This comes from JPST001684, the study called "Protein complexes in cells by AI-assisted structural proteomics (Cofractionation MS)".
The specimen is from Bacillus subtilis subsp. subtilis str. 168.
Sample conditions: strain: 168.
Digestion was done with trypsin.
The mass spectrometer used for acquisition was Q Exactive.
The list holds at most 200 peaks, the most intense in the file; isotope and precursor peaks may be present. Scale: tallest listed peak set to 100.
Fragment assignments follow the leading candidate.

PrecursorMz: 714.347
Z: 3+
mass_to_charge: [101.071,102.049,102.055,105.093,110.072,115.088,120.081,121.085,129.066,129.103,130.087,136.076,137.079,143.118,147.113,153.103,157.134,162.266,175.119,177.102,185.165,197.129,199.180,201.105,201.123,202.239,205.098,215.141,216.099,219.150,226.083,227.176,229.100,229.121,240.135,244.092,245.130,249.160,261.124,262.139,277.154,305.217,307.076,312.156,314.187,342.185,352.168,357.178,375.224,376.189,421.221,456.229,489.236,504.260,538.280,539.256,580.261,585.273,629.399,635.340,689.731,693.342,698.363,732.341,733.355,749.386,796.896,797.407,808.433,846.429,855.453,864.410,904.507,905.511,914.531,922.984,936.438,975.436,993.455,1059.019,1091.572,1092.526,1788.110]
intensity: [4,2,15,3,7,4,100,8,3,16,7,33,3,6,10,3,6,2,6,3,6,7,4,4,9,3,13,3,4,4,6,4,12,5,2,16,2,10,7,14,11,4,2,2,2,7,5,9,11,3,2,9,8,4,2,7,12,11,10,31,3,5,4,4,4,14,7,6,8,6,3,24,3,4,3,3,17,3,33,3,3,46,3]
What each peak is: 147.113 (y1), 262.139 (y2), 375.224 (y3), 538.280 (y4), 635.340 (y5), 749.386 (y6), 864.410 (y7), 993.455 (y8), 1092.526 (y9), 205.098 (b2), 352.168 (b3), 580.261 (b5), 693.342 (b6), 936.438 (b8), 129.103 (y1-H2O), 130.087 (y1-NH3), 975.436 (y8-H2O), 177.102 (a2), 201.105 (internal PM-CO), 216.099 (internal NE-CO), 226.083 (internal NE-H2O), 229.100 (internal PM), 244.092 (internal NE), 245.130 (internal FP), 249.160 (internal YL-CO), 261.124 (internal PY), 277.154 (internal YL), 342.185 (internal PMI), 357.178 (internal INE), 456.229 (internal PMIN), 489.236 (internal PYLD), 585.273 (internal PMINE), 102.055 (imm E), 120.081 (imm F), 136.076 (imm Y), 121.085 (imm F M+1), 137.079 (imm Y M+1)
Proposed sequence: FGFPMINEIVEDNPYLDK
How sure: 0.99
Competing matches: nothing close
Elemental formula: C99H145N21O30S
Calculated mass: 2140.0187 Da
Explained intensity: 73%
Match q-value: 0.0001
Protein's organism: Bacillus subtilis
Neutral mass: 2140.019 Da
Residues the ladder does not order: F1-G2, P4-M5, N7-E8